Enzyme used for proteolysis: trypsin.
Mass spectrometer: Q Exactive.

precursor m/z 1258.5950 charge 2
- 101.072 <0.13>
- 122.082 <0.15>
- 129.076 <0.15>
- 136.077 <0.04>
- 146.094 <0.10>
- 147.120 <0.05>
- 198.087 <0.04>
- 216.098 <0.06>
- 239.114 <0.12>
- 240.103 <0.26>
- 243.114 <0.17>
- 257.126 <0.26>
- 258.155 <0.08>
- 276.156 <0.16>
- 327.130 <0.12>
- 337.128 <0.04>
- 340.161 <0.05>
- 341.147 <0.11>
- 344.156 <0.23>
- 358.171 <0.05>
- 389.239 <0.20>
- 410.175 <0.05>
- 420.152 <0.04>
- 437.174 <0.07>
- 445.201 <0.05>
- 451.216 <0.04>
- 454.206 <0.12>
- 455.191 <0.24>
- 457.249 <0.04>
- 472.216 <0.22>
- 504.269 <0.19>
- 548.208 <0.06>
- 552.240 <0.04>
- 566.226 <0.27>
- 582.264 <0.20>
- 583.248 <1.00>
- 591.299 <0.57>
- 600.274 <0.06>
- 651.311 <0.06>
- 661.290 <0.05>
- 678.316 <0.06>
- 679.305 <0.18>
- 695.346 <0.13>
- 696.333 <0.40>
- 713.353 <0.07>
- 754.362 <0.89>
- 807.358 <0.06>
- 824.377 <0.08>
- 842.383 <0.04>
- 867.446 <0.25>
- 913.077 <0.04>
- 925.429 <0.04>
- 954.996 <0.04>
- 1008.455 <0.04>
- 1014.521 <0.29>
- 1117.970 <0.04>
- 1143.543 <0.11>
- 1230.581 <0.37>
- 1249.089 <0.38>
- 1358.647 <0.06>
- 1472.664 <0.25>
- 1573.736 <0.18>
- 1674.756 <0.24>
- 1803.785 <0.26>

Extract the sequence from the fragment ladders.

The precursor ion at m/z 1258.5950 carries charge 2+, so its neutral mass is 2515.175 Da.

y ladder as read from the C-terminus, with water plus a proton (19.018) as the base:
y2 276.156: +257.138 = possibly E + K, or R + T
y3 389.239: +113.083 = L/I
y4 504.269: +115.030 = D
y5 591.299: +87.030 = S
y6 754.362: +163.063 = Y
y7 867.446: +113.084 = L/I
y8 1014.521: +147.075 = F
y10 1230.581: +216.060 = possibly D + T, or E + S
y11 1358.647: +128.066 = Q
y13 1573.736: +215.089 = possibly N + T, or Q + S
Interval from the last y ion to the full peptide (MH+): 942.45 = an unresolved gap

b fragments, read from the N-terminus, starting with one proton (1.007):
b2 257.126: +256.119 = tentatively Q + Q
b3 358.171: +101.045 = T
b4 472.216: +114.045 = N
b5 600.274: +128.058 = Q
b6 713.353: +113.079 = L/I

Across the two ladders, b 713.353 to the complement of y 1573.736: 230.10 = possibly E + T, or M + V

Result: <256.119>TNQL<230.10><215.089>Q<216.060>FLYSDL<257.138>, incomplete where a mass is shown. L = Leu or Ile.

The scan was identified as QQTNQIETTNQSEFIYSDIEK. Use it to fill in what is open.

Gap 256.119 -> QQ (256.117)
Gap 230.10 -> ET (230.090)
Gap 215.089 -> TN (215.091)
Gap 216.060 -> SE (216.075)
Gap 257.138 -> EK (257.138)
Peptide mass: 2515.171 Da (calculated).

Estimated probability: 0.99
Matched peaks: y2 (276.156) | y3 (389.239) | y4 (504.269) | y5 (591.299) | y6 (754.362) | y7 (867.446) | y8 (1014.521) | y9 (1143.543) | y10 (1230.581) | y11 (1358.647) | y13 (1573.736) | b2 (257.126) | b3 (358.171) | b4 (472.216) | b5 (600.274) | b6 (713.353) | b2-H2O (239.114) | b2-NH3 (240.103) | b3-H2O (340.161) | b3-NH3 (341.147) | b4-H2O (454.206) | b4-NH3 (455.191) | b5-H2O (582.264) | b5-NH3 (583.248) | b6-H2O (695.346) | b6-NH3 (696.333) | b7-H2O (824.377) | b8-H2O (925.429) | a1 (101.072) | int(TN-H2O) (198.087) | int(TN) (216.098) | int(QTN) (344.156) | int(TTNQ) (445.201) | Imm-Y (136.077)